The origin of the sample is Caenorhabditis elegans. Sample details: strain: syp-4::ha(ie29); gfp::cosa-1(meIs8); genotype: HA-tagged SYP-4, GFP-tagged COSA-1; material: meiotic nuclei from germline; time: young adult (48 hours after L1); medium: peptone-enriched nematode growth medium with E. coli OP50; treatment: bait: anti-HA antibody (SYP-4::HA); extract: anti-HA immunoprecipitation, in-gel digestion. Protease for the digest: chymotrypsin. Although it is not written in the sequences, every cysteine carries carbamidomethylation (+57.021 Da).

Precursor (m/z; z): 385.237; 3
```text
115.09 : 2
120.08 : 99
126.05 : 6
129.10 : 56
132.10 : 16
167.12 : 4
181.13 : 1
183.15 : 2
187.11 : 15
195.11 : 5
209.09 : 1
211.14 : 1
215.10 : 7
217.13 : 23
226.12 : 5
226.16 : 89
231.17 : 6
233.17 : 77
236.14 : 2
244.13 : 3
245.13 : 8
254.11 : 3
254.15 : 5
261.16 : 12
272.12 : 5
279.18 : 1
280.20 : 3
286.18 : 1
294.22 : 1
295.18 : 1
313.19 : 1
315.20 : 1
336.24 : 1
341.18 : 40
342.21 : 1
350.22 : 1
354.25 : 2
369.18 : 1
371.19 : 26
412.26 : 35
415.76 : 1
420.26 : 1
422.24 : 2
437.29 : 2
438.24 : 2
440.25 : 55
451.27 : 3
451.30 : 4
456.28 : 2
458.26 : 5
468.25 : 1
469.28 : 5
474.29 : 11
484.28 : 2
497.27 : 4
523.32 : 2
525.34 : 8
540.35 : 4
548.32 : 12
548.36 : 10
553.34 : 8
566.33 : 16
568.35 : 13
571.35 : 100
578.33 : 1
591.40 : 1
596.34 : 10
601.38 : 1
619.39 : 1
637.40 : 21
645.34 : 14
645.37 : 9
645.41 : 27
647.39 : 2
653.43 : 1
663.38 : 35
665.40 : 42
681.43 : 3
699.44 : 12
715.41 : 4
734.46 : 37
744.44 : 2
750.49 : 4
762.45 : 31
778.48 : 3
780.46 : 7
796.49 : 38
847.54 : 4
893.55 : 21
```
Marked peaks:
  132.10 y1+
  231.17 y2+
  474.29 y4+
  571.35 y5+
  286.18 y5++
  699.44 y6+
  350.22 y6++
  796.49 y7+
  893.55 y8+
  261.16 b2+
  456.28 y4-H2O+
  553.34 y5-H2O+
  681.43 y6-H2O+
  778.48 y7-H2O+
  566.33 b5-NH3+
  663.38 b6-NH3+
  233.17 a2+
  341.18 int(PKD)
  354.25 int(KPK)
  420.26 int(PPKP)
  440.25 int(PKDV)
  451.30 int(PKPK)
  469.28 int(KPKD)
  548.36 int(PPKPK)
  665.40 int(PKPKDV)
  120.08 imm. F
Peptide candidates:
#1 IFPPKPKDVL, very high
Modified residues: none | Formula: C57H92N12O13 | Theoretical neutral mass: 1152.6907 Da | Bonds covered: 7 of 9 | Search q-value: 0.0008 | Observed mass: 1152.689 Da | Order taken from the database: I1-F2, K7-D8